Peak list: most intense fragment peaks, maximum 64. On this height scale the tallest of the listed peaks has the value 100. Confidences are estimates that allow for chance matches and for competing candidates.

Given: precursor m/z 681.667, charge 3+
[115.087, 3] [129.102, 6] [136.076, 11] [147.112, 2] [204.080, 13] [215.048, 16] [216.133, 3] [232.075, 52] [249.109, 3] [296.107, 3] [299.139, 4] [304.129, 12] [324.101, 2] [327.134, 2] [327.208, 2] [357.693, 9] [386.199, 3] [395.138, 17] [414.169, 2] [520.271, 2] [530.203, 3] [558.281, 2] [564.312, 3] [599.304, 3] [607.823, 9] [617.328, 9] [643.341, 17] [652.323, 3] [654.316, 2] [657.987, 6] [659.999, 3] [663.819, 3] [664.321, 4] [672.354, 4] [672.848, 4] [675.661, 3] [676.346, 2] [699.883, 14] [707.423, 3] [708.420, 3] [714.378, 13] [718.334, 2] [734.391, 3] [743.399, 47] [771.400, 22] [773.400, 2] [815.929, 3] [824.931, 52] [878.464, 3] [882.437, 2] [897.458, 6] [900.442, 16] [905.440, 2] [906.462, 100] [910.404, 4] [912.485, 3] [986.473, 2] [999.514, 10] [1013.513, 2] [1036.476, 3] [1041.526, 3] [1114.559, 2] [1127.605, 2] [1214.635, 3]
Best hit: AC(+57.02)YYSLASKVEGPPGSTQK, probability 99%
Formula: C89H139N23O30S
Calculated monoisotopic mass: 2041.9779 Da
Cleavages seen: 15 of 18
Matched peaks:
y_17^2+: 906.462
b_2: 232.075
y_16^2+: 824.931
y_15^2+: 743.399
y_8: 771.400
y_13^2+: 643.341
b_3: 395.138
y_9: 900.442
y_14^2+: 699.883
a_2: 204.080
y_7: 714.378
Y immonium: 136.076
y_10: 999.514
y_6: 617.328
y_7^2+: 357.693
y_12^2+: 607.823
y_1-18: 129.102
y_18^3+: 657.987
y_17-18^2+: 897.458
int(YY-28): 299.139
y_11^2+: 564.312
y_12: 1214.635
y_16-18^2+: 815.929
precursor-18^3+: 675.661
int(SK): 216.133
int(C(+57.02)Y-28): 296.107
y_8^2+: 386.199
y_15-18^2+: 734.391
int(C(+57.02)Y): 324.101
int(YYS): 414.169
int(YY): 327.134
y_11: 1127.605
y_18^2+: 986.473
y_9-18: 882.437
y_1: 147.112
y_5: 520.271

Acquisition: Conditions of this sample: run type: standard. The method of fragmentation was HCD. Source: synthetic peptides.